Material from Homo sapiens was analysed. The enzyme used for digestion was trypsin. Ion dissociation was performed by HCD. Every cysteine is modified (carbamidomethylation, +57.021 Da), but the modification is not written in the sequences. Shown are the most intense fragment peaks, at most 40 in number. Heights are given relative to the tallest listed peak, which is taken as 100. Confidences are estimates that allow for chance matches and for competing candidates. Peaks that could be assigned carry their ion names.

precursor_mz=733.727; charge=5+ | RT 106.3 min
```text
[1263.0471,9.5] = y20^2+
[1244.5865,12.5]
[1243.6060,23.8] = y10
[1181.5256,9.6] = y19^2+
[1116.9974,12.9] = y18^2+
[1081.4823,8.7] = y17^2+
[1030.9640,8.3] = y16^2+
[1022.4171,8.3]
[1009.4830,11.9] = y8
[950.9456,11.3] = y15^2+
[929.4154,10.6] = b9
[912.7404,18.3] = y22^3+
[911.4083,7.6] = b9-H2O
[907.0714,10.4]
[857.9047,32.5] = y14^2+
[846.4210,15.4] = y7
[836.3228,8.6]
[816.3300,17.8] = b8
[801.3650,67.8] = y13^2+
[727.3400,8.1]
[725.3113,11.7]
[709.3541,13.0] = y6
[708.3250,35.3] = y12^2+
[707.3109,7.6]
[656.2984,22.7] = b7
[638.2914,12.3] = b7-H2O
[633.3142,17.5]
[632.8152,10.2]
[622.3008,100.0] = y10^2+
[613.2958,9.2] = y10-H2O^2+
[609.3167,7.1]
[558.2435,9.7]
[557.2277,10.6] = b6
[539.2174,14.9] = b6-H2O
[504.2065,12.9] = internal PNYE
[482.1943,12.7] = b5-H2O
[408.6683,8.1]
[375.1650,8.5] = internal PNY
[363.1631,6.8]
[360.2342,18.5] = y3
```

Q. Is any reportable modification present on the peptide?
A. No, none.

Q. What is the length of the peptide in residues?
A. The peptide is 31 residues long.

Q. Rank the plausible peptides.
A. EQGGQGVCLPNYEATCWLWGDPHYHSFDGRK (confidence 99%)

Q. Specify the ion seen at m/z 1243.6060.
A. The peak at m/z 1243.6060 is y10: the last 10 residues (PHYHSFDGRK), charge 1+.

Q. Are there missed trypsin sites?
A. Count: 1. Location: after R30.

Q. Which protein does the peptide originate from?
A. IgGFc-binding protein (FCGBP, Q9Y6R7), residues 1658 to 1688.

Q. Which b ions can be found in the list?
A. b6, b7, b8 and b9.